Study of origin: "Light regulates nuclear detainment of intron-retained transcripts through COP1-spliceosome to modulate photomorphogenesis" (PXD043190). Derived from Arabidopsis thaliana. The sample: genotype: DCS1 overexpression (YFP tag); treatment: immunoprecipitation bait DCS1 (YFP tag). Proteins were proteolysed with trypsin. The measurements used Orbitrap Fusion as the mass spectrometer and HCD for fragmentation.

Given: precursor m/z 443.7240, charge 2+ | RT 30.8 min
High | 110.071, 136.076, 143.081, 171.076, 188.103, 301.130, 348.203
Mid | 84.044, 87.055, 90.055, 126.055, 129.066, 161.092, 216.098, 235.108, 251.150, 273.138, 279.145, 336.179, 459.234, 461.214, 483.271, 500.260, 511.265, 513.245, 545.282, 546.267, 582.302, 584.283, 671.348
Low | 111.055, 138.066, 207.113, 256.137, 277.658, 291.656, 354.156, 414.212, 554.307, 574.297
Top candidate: NTPLHYAA [0.98]
Monoisotopic mass: 885.4345 Da | Cleavages seen: 5 of 7 | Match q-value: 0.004 | Neutral mass: 885.433 Da | Termini: one end was not made by the enzyme | Order taken from the database: N1-T2, H5-Y6
Matched peaks: 87.06 = a1, 90.06 = y1, 110.07 = imm H, 136.08 = imm Y, 143.08 = y2-18, 161.09 = y2, 188.10 = a2, 207.11 = YA-28 internal, 216.10 = b2, 235.11 = YA internal, 251.15 = LH internal, 301.13 = HY internal, 336.18 = y6^2, 348.20 = PLH internal, 414.21 = LHY internal, 461.21 = y4, 511.27 = PLHY internal, 545.28 = b5-18, 546.27 = b5-17, 574.30 = y5, 582.30 = PLHYA internal, 671.35 = y6